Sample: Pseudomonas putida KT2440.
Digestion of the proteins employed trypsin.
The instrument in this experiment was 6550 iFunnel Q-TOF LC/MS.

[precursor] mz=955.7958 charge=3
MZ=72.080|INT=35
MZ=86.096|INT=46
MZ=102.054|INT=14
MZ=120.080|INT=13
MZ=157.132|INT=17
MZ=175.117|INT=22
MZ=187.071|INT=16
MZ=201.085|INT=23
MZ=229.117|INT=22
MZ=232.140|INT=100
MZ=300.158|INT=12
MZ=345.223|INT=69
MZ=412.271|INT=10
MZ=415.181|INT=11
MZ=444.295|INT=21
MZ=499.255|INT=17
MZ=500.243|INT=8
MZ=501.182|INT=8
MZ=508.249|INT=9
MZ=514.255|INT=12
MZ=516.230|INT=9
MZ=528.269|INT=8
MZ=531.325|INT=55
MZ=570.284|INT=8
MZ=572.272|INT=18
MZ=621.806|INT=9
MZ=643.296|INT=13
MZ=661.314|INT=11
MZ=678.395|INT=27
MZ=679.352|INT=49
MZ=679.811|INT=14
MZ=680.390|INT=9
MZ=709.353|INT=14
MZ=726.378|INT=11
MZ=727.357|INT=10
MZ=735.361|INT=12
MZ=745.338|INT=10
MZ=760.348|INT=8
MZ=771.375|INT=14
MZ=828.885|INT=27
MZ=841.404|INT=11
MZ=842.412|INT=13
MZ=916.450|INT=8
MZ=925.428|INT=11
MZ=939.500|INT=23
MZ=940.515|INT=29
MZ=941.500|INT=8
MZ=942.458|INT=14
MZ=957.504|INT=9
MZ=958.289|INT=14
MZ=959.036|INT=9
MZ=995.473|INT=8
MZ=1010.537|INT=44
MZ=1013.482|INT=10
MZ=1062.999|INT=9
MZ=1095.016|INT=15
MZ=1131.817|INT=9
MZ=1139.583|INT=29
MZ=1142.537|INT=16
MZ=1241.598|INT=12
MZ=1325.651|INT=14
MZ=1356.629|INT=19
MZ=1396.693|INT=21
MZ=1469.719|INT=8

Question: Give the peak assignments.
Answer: y1+ at 175.117, y2+ at 232.140, y3+ at 345.223, y4+ at 444.295, y5+ at 531.325, y6+ at 678.395, y8+ at 939.500, y9+ at 1010.537, y10+ at 1139.583, y10++ at 570.284, y12+ at 1325.651, y13+ at 1396.693, b5+ at 499.255, b7+ at 726.378, b8+ at 841.404, b9+ at 942.458, b10+ at 1013.482, b11+ at 1142.537, b12+ at 1241.598, b13+ at 1356.629, b14+ at 1469.719, b7-NH3+ at 709.353, b9-NH3+ at 925.428, b10-H2O+ at 995.473, a2+ at 157.132, int. AD at 187.071, int. AE at 201.085, int. LD at 229.117, int. AEVD at 415.181, imm V at 72.080, imm L/I at 86.096, imm E at 102.054, imm F at 120.080

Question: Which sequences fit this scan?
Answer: ALAENNLDTAEVDLADAEANFFSVIGR 99%